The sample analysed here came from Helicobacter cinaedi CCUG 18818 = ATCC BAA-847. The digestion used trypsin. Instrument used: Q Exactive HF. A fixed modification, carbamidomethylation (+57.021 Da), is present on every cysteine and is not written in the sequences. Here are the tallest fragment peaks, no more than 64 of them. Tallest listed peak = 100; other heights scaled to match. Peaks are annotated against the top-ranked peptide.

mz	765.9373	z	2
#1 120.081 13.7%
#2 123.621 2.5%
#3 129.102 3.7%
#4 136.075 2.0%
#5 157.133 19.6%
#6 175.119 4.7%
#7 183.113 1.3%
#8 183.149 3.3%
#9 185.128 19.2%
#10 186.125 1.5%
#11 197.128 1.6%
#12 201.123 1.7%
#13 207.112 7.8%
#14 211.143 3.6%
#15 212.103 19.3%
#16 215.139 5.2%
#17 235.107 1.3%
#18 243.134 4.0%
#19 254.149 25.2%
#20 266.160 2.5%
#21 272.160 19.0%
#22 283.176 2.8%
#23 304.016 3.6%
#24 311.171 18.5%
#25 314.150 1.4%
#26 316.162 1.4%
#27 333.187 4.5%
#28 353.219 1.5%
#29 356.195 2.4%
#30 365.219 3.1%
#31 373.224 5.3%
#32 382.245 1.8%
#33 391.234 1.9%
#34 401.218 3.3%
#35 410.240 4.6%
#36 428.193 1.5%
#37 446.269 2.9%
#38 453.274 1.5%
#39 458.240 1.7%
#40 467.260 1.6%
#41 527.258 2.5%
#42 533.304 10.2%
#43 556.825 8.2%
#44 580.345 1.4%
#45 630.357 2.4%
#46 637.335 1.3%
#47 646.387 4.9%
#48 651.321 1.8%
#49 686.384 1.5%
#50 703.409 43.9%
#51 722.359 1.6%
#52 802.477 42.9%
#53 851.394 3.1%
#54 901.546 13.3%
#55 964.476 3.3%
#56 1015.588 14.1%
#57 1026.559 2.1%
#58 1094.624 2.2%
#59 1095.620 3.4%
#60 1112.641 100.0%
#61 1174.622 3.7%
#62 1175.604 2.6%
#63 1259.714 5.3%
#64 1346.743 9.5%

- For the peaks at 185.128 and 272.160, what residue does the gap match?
  The residue matching the gap of 87.032 is serine (S), residue mass 87.032.

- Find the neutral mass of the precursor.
  1529.860 Da [(m/z − 1.00728) × 2].

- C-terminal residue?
  It is arginine (R).

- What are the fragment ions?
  {"y1": 175.119, "y3": 333.187, "y4": 446.269, "y5": 533.304, "y6": 646.387, "y7": 703.409, "y8": 802.477, "y9": 901.546, "y10": 1015.588, "y11": 1112.641, "y11++": 556.825, "y12": 1259.714, "y12++": 630.357, "y13": 1346.743, "b2": 185.128, "b3": 272.160, "y3-NH3": 316.162, "y7-NH3": 686.384, "y11-H2O": 1094.624, "y11-NH3": 1095.620, "b3-H2O": 254.149, "b4-H2O": 401.218, "a2": 157.133, "LS-H2O internal": 183.113, "LS internal": 201.123, "SF-CO internal": 207.112, "PN internal": 212.103, "SF internal": 235.107, "PNV internal": 311.171, "PNVV internal": 410.240, "FPNV internal": 458.240, "PNVVG internal": 467.260, "PNVVGL internal": 580.345, "imm F": 120.081}

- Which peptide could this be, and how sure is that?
  ALSFPNVVGLSIGTR
Assignment confidence: confident